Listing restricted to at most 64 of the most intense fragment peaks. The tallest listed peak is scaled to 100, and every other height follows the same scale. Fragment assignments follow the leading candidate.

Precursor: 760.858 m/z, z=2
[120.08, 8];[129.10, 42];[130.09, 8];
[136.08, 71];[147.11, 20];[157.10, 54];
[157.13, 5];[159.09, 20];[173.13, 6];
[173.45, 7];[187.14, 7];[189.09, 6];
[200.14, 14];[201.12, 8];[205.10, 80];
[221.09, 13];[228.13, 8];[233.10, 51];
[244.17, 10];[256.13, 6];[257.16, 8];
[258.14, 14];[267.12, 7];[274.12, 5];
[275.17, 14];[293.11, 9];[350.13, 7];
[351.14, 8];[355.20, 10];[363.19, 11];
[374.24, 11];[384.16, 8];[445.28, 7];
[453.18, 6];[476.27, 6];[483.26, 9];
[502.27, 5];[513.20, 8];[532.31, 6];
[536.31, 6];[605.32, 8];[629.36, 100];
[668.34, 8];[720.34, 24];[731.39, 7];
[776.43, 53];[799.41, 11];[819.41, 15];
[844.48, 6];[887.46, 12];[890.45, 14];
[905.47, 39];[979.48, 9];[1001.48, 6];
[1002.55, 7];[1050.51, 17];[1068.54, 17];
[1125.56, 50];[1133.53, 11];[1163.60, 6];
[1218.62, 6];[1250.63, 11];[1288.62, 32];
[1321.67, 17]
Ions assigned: 147.11 y1, 275.17 y2, 374.24 y3, 445.28 y4, 532.31 y5, 629.36 y6, 776.43 y7, 905.47 y8, 1068.54 y9, 1125.56 y10, 1288.62 y11, 233.10 b2, 453.18 b4, 129.10 y1-H2O, 130.09 y1-NH3, 257.16 y2-H2O, 258.14 y2-NH3, 887.46 y8-H2O, 205.10 a2, 200.14 int VQ-CO, 221.09 int YG, 228.13 int VQ, 256.13 int PSA, 293.11 int YE, 350.13 int GYE, 355.20 int PSAV, 384.16 int YGY, 483.26 int PSAVQ, 513.20 int YGYE, 120.08 immonium F, 136.08 immonium Y
First choice: TMYGYEFPSAVQK [99%]
Mods: none
Molecular formula: C70H101N15O21S
Intensity explained: 68%
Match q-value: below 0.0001
Precursor neutral mass: 1519.701 Da
Order taken from the database: T1-M2

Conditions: Species listed for the study: Sulfurospirillum multivorans and Sulfurospirillum cavolei NBRC 109482. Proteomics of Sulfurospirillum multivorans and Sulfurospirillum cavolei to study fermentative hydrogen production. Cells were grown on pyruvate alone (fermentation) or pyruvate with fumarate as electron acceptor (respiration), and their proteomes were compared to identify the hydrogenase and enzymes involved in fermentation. Conditions of this sample: material: cells; extract: crude extract, short SDS gel cleanup. The peptides come from proteins digested with trypsin. For these measurements the instrument was Orbitrap Fusion and fragmentation was done by HCD.